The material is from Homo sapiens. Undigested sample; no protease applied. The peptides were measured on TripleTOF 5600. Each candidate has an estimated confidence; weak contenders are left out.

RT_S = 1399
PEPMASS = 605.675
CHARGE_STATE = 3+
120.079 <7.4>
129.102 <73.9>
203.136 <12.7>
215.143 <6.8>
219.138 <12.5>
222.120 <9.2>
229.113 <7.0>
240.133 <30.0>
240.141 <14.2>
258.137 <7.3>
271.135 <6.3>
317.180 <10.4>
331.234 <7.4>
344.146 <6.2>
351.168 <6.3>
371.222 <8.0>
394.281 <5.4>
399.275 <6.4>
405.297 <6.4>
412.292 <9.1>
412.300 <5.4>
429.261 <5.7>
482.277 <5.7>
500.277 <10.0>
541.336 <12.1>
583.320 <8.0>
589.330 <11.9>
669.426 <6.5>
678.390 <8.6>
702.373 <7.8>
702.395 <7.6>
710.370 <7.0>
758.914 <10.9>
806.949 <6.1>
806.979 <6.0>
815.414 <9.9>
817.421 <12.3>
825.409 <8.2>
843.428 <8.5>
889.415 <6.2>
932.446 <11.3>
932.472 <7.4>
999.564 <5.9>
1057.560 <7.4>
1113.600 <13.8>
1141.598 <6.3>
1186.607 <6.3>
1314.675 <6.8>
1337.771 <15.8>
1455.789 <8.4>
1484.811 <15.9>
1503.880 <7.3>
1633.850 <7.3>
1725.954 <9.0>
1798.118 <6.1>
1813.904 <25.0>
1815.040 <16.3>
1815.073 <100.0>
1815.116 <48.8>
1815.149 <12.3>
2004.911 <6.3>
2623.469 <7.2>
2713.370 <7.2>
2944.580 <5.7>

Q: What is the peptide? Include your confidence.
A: VAKLEKTIDDLEEKLA (confidence 99%)

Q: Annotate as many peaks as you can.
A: 203.14 = y(2), 331.23 = y(3), 589.33 = y(5), 702.40 = y(6), 817.42 = y(7), 932.45 = y(8), 702.37 = y(12)++, 758.91 = y(13)++, 412.29 = b(4), 541.34 = b(5), 669.43 = b(6), 1113.60 = b(10), 678.39 = b(12)++, 1484.81 = b(13), 806.95 = b(14)++, 1725.95 = b(15), 222.12 = y(4)-NH3++, 394.28 = b(4)-H2O, 1337.77 = b(12)-H2O, 344.15 = int. IDD, 500.28 = int. LEEK

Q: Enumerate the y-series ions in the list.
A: y2, y3, y5, y6, y7, y8, y12 and y13.

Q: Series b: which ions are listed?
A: b4, b5, b6, b10, b12, b13, b14 and b15.

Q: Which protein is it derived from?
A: Tropomyosin alpha-4 chain (TPM4, P67936), residues 210 to 225.

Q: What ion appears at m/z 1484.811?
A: The peak at m/z 1484.811 belongs to b(13), i.e. the first 13 residues (VAKLEKTIDDLEE), charge 1+.